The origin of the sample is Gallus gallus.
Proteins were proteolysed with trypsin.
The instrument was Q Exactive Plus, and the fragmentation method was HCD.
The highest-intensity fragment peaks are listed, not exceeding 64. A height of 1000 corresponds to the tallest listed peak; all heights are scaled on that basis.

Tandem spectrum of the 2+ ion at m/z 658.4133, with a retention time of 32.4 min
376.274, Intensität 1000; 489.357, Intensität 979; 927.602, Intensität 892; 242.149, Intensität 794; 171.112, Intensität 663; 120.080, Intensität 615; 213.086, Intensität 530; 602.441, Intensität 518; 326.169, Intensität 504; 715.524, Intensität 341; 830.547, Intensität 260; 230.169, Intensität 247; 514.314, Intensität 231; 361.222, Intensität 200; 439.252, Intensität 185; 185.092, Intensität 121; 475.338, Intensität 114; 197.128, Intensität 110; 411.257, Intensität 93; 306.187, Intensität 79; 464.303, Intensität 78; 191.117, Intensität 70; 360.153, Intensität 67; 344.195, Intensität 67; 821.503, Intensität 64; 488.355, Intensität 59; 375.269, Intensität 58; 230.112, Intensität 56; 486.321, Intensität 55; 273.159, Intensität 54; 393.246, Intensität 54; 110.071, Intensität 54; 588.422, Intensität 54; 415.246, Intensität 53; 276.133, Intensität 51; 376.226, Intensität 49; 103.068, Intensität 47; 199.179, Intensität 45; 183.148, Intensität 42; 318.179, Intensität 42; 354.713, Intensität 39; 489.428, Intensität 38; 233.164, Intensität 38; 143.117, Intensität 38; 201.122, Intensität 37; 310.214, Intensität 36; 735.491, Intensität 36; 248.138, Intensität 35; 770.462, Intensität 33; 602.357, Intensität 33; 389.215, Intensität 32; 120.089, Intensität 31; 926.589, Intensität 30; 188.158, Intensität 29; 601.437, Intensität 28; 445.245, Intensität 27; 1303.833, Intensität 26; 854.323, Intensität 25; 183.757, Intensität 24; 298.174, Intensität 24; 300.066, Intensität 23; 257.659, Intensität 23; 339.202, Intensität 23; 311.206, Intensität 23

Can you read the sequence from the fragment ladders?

Taking the precursor at m/z 658.4133 with its charge of 2+, we get a neutral mass of 1314.812 Da.

y series, read from the C-terminus, beginning at water plus a proton (19.018):
y1 376.274: +357.256 = K(+229.16)
y2 489.357: +113.083 = L/I
y3 602.441: +113.084 = L/I
y4 715.524: +113.083 = L/I
y5 830.547: +115.023 = D
y6 927.602: +97.055 = P
From the final y ion to the whole peptide (MH+): 388.22 = a stretch of undetermined residues

b ions read from the N-terminal end; the starting point is a proton (1.007):
b2 171.112: +170.105 = a gap that could be A + V, or G + L/I
b3 242.149: +71.037 = A
b4 389.215: +147.066 = F

That gives [170.105 Da]AFPDLLLK[TMT6plex]; these steps do not settle the rest. L = Leu or Ile.

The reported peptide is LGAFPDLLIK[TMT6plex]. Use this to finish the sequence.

- LG: calculated 170.106, observed 170.105
Peptide mass: 1314.811 Da (calculated).

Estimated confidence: very strong, 99%
Fragment matches: 120.08: imm. F; 143.12: a2; 171.11: b2; 185.09: int(PD-CO); 213.09: int(PD); 230.17: whole tag; 242.15: b3; 276.13: int(GAF); 326.17: int(PDL); 360.15: int(FPD); 361.22: a4; 376.27: y1; 389.22: b4; 439.25: int(PDLL); 464.30: y6++; 489.36: y2; 602.44: y3; 715.52: y4; 830.55: y5; 927.60: y6